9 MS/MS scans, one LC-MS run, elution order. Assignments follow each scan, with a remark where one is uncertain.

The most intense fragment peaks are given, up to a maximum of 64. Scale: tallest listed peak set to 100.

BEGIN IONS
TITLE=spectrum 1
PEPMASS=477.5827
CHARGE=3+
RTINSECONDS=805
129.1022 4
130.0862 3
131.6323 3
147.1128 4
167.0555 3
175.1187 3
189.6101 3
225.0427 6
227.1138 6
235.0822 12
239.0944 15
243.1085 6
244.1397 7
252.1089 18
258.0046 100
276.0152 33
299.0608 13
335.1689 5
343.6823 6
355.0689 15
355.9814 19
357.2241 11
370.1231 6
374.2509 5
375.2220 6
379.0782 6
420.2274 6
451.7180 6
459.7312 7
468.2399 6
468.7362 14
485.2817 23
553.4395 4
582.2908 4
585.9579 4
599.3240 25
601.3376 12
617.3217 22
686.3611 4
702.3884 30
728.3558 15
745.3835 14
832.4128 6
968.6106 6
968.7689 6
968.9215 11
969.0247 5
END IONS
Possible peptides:
1. SRIQNSQNQVEK (confidence 0.99)
Matched intensity: 30%
Bonds covered: 8 of 11
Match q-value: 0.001
Source protein: Uncharacterized protein (SS50377_12184, V6M3C8)
Assigned peaks: {"129.1022": "y1-H2O", "130.0862": "y1-NH3", "147.1128": "y1", "227.1138": "b2-NH3", "244.1397": "b2", "335.1689": "b6-NH3^2+", "343.6823": "b6^2+", "357.2241": "b3", "375.2220": "y3", "485.2817": "b4", "582.2908": "b5-NH3", "599.3240": "b5", "617.3217": "y5", "686.3611": "b6", "728.3558": "y6-NH3", "745.3835": "y6", "832.4128": "y7"}

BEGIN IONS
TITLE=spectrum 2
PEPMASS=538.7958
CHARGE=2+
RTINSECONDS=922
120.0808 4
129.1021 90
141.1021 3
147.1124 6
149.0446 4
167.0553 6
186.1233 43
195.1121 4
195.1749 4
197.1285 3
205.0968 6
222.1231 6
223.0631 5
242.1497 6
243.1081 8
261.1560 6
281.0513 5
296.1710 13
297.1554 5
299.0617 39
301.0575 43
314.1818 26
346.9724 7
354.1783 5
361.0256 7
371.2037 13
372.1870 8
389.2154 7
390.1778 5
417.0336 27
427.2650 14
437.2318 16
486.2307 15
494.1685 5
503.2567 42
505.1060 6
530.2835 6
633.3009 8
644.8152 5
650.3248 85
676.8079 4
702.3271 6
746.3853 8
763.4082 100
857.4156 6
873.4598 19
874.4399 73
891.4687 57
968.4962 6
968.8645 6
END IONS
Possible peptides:
1. GKQLFNQNK (confidence 0.99)
Matched intensity: 72%
Bonds covered: 7 of 8
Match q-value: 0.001
Source protein: peptidylprolyl isomerase (SS50377_14235, V6LN68)
Assigned peaks: {"120.0808": "F immonium", "129.1021": "y1-H2O", "147.1124": "y1", "186.1233": "b2", "242.1497": "int QL", "243.1081": "int NQ", "261.1560": "y2", "296.1710": "b3-H2O", "297.1554": "b3-NH3", "314.1818": "b3", "371.2037": "y3-H2O", "372.1870": "y3-NH3", "389.2154": "y3", "390.1778": "int FNQ", "427.2650": "b4", "486.2307": "y4-NH3", "503.2567": "y4", "530.2835": "parent-NH3^2+", "633.3009": "y5-NH3", "650.3248": "y5", "746.3853": "y6-NH3", "763.4082": "y6", "874.4399": "y7-NH3", "891.4687": "y7"}

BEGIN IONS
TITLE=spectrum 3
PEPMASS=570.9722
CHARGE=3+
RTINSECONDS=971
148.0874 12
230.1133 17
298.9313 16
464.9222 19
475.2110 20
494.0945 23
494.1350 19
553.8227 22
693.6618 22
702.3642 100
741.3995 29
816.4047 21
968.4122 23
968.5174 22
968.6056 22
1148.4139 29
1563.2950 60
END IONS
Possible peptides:
1. TQTKVTVHNPVETEK (confidence 0.60)
Assigned peaks: {"230.1133": "b2", "702.3642": "y6", "741.3995": "y13^2+", "816.4047": "y7"}

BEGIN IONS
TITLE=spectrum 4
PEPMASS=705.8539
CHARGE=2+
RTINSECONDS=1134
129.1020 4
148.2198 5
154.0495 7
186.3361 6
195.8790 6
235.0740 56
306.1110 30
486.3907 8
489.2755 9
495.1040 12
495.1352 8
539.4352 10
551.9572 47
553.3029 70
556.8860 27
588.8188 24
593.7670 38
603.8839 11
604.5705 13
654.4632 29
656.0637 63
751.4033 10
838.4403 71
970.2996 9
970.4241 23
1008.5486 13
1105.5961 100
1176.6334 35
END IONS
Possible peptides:
1. SM[Oxidation]APGISVYGEKR (confidence 0.99)
Matched intensity: 56%
Bonds covered: 6 of 12
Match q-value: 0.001
Source protein: rRNA 2'-O-methyltransferase fibrillarin (SS50377_13348, V6LQL9)
Assigned peaks: {"235.0740": "b2", "306.1110": "b3", "489.2755": "y4", "553.3029": "y10^2+", "588.8188": "y11^2+", "751.4033": "y6", "838.4403": "y7", "1008.5486": "y9", "1105.5961": "y10", "1176.6334": "y11"}

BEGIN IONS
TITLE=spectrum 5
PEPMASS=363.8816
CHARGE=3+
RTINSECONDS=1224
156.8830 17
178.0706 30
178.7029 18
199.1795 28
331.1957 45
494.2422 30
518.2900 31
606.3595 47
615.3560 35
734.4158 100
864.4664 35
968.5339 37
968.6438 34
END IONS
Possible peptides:
1. LLEQFKPSK (confidence 0.90)
Matched intensity: 45%
Bonds covered: 3 of 8
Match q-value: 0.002
Source protein: 40S ribosomal protein S6 (SS50377_15858, V6LIB3)
Assigned peaks: {"199.1795": "a2", "331.1957": "y3", "606.3595": "y5", "734.4158": "y6"}

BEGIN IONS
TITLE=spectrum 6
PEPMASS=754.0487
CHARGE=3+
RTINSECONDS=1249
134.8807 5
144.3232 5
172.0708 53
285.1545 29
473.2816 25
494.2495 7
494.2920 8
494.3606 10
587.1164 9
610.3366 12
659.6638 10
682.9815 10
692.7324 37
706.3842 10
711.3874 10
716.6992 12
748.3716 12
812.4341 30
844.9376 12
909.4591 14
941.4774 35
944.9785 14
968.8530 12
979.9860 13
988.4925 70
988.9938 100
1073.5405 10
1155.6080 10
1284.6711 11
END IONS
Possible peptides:
1. NGISAENYKQTIETTHANIR (confidence 0.99)
Matched intensity: 77%
Bonds covered: 13 of 19
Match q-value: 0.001
Source protein: Ribosomal protein L5 (SS50377_19211, V6LLC9)
Assigned peaks: {"172.0708": "b2", "285.1545": "b3", "473.2816": "y4", "610.3366": "y5", "706.3842": "y12^2+", "711.3874": "y6", "748.3716": "parent-NH3^3+", "812.4341": "y7", "844.9376": "y14^2+", "909.4591": "y15^2+", "941.4774": "y8", "944.9785": "y16^2+", "979.9860": "y17-NH3^2+", "988.4925": "y17^2+", "988.9938": "y17^2+ isotope", "1073.5405": "y19^2+", "1155.6080": "y10"}

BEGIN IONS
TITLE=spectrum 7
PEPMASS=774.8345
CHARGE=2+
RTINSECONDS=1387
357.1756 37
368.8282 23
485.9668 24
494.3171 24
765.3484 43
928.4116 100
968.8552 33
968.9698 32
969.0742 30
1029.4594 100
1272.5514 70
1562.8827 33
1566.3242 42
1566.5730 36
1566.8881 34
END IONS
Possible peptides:
1. FENETYQEFADR (confidence 0.90)
Matched intensity: 47%
Bonds covered: 4 of 11
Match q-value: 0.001
Source protein: Acyltransferase (SS50377_10543, V6LYI9)
Assigned peaks: {"765.3484": "y6", "928.4116": "y7", "1029.4594": "y8", "1272.5514": "y10"}

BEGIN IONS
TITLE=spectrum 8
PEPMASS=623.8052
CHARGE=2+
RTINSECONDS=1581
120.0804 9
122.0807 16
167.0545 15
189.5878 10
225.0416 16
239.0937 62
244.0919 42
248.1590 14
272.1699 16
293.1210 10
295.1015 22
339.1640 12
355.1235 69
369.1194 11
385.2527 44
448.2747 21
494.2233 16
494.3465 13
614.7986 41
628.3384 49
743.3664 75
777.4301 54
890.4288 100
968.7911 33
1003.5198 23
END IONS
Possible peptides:
1. QDIFDQDLPR (confidence 0.99)
Matched intensity: 52%
Bonds covered: 6 of 9
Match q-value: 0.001
Source protein: Uncharacterized protein (SS50377_18377, V6LC37)
Assigned peaks: {"120.0804": "F immonium", "244.0919": "b2", "272.1699": "y2", "339.1640": "b3-H2O", "385.2527": "y3", "614.7986": "parent-H2O^2+", "628.3384": "y5", "743.3664": "y6", "890.4288": "y7", "1003.5198": "y8"}

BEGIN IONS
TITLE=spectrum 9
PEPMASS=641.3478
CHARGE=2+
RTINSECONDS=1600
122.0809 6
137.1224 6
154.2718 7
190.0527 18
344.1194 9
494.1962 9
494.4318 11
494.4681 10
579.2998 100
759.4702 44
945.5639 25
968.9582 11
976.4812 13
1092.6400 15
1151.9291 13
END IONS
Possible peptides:
1. [Acetyl]-M[Oxidation]FSVLGSNIKK (confidence 0.90)
Matched intensity: 34%
Bonds covered: 3 of 10
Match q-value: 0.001
Source protein: Uncharacterized protein (SS50377_12152, V6LU39)
Assigned peaks: {"190.0527": "b1", "759.4702": "y7", "945.5639": "y9", "1092.6400": "y10"}

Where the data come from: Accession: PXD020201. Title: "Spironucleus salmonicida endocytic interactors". The sample material stems from Spironucleus salmonicida. Native anti-HA co-immunoprecipitation from wild-type and HA-CHC transgenic S. salmonicida trophozoites without cross-linking; SDS-PAGE, Instant blue staining, in-gel trypsin digestion; label-free LC-MS/MS on Orbitrap Fusion Lumos; Scaffold spectral-count filtering. The digestion used trypsin. Mass spectrometer: Orbitrap Fusion Lumos.